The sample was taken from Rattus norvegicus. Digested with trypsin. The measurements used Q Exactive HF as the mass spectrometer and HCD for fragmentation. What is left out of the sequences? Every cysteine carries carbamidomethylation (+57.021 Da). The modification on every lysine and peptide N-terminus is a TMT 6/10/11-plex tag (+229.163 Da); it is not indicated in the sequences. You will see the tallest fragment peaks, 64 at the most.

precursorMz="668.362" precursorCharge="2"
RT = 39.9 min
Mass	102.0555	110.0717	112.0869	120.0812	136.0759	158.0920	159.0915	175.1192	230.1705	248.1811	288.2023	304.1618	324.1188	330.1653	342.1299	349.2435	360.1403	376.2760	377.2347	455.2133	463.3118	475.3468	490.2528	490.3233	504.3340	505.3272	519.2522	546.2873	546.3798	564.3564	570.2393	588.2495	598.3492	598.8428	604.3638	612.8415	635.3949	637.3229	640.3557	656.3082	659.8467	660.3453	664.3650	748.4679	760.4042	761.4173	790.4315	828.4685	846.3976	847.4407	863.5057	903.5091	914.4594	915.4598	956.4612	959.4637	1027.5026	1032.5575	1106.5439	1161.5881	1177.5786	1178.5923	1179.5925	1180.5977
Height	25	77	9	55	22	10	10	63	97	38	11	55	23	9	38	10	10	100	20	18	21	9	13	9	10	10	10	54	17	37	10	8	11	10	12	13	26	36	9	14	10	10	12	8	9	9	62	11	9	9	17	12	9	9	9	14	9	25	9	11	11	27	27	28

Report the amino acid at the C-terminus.
Arginine, i.e. R.

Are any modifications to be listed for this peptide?
None to report.

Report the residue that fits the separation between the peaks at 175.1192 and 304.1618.
The residue matching the gap of 129.0426 is glutamate (E), residue mass 129.0426.

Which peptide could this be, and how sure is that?
FLNADLEER
Confidence: secure, 99%
Competing matches: n/a

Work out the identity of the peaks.
- 230.1705: whole tag
- 175.1192: y1
- 790.4315: b5
- 120.0812: immonium F
- 304.1618: y2
- 546.2873: y4
- 1032.5575: b7
- 102.0555: immonium E
- 377.2347: b1
- 959.4637: y8
- 903.5091: b6
- 604.3638: b3
- 1161.5881: b8
- 660.3453: prec-NH3++ isotope
- 659.8467: prec-NH3++
- 158.0920: y1-NH3
- 349.2435: a1
- 112.0869: immonium R-NH3
- 490.3233: b2
- 846.3976: y7